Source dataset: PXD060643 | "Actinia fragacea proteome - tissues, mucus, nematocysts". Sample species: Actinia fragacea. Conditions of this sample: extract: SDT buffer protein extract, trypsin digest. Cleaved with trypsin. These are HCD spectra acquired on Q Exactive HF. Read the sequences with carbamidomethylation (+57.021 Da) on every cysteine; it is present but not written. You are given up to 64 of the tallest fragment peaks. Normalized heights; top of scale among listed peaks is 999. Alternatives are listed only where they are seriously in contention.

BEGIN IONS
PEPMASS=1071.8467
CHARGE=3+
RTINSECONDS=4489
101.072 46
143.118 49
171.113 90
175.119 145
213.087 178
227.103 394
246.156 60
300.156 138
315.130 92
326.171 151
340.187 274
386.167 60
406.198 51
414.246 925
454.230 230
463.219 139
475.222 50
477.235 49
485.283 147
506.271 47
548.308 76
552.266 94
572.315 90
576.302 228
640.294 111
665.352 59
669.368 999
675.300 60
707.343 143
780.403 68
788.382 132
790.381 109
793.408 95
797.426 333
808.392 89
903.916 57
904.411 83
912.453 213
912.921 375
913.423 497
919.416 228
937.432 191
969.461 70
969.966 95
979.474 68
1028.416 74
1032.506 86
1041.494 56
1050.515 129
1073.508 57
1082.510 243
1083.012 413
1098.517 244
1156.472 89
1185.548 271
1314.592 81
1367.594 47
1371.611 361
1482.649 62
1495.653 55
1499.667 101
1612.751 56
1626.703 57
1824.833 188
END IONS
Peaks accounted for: 101.07 [Q immonium]; 143.12 [a2]; 171.11 [b2]; 175.12 [y1]; 213.09 [int PD]; 227.10 [int PE]; 246.16 [y2]; 300.16 [b3]; 315.13 [int QGE]; 326.17 [int IPD]; 340.19 [int EIP]; 406.20 [int EYL]; 414.25 [y4]; 454.23 [int PDLQ]; 463.22 [b4]; 475.22 [int LMTE]; 485.28 [y5]; 548.31 [a5]; 552.27 [int PEIPD]; 572.32 [y6]; 576.30 [b5]; 640.29 [int PDLQGE]; 665.35 [int PEIPDL]; 669.37 [y7]; 707.34 [b6]; 780.40 [y8-NH3]; 790.38 [b7-H2O]; 797.43 [y8]; 808.39 [b7]; 903.92 [y18-H2O++]; 904.41 [y18-NH3++]; 912.45 [y9]; 912.92 [y18++]; 913.42 [y18++ iso1]; 919.42 [b8-H2O]; 937.43 [b8]; 969.46 [y19++]; 969.97 [y19++ iso1]; 1032.51 [b9-H2O]; 1041.49 [y10]; 1050.52 [b9]; 1073.51 [y21-H2O++]; 1082.51 [y21++]; 1083.01 [y21++ iso1]; 1098.52 [y11]; 1185.55 [y12]; 1314.59 [y13]; 1371.61 [y14]; 1482.65 [y15-NH3]; 1499.67 [y15]; 1612.75 [y16]; 1824.83 [y18]
Candidate peptides:
1) AVEYLMTEIPEIPDLQGESGEDQPSAPAAR - 99%
PTMs: none
Formula: C138H217N35O51S
Calculated mass: 3212.5183 Da
Mass error: -0.0 ppm
Explained intensity: 92%
Bonds covered: 25 of 29
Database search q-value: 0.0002